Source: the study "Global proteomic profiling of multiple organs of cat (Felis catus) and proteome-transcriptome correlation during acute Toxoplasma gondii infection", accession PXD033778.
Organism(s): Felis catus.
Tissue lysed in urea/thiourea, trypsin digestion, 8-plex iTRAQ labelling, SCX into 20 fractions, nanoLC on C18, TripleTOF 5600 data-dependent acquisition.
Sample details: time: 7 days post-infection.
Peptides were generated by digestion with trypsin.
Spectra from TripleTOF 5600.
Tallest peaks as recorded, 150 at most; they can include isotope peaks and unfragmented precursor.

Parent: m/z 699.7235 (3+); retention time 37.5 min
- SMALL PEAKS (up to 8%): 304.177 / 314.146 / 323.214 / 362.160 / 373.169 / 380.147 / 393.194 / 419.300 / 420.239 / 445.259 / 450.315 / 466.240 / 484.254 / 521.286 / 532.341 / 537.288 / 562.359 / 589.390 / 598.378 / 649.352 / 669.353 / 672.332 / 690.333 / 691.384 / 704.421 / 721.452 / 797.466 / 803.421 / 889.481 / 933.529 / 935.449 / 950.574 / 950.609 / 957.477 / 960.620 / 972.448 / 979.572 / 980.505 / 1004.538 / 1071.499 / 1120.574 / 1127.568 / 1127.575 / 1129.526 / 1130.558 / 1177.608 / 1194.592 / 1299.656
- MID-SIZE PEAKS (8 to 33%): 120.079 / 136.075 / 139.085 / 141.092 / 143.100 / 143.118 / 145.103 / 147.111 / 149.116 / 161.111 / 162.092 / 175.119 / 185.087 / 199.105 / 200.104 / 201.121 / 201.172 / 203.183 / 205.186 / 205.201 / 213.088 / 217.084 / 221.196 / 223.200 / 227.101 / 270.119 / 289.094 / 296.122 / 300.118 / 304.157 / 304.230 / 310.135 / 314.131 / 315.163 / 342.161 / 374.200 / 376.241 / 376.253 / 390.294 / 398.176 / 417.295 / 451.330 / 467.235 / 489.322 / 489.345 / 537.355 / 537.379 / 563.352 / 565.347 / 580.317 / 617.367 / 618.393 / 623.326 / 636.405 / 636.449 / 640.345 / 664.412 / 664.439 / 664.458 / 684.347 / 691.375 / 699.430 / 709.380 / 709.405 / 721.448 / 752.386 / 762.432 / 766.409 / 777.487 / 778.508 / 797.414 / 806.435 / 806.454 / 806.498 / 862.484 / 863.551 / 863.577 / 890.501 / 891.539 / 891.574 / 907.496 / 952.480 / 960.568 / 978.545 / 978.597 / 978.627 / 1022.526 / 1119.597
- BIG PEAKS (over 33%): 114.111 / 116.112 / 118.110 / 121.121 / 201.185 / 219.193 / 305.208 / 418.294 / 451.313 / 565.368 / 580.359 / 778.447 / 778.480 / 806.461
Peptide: [+304.2054]-IFVGGLSPDTPEEK[+304.2054], 0.99
PTMs: an iTRAQ 8-plex tag on the N-terminus and an iTRAQ 8-plex tag on K14 | Elemental formula: C81[13C]14H153N21[15N]2O29 | Precursor error: -6.1 ppm | Intensity explained: 36% | Backbone bonds with an ion: 13 of 13 | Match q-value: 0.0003 | Source protein: RRM domain-containing protein (HNRNPD, A0ABI7Z1L1) | Protein's organism: Felis catus
Ions assigned: 451.313 (y1), 580.359 (y2), 709.405 (y3), 806.454 (y4), 907.496 (y5), 1022.526 (y6), 1119.597 (y7), 418.294 (b1), 565.368 (b2), 664.439 (b3), 721.448 (b4), 778.480 (b5), 891.574 (b6), 978.597 (b7), 562.359 (y2-H2O), 691.384 (y3-H2O), 889.481 (y5-H2O), 445.259 (y5-H2O++), 1004.538 (y6-H2O), 960.568 (b7-H2O), 390.294 (a1), 537.379 (a2), 636.449 (a3), 300.118 (internal SPD), 315.163 (internal GGLS), 114.111 (reporter), 116.112 (reporter), 118.110 (reporter), 121.121 (reporter), 419.300 (b1 isotope)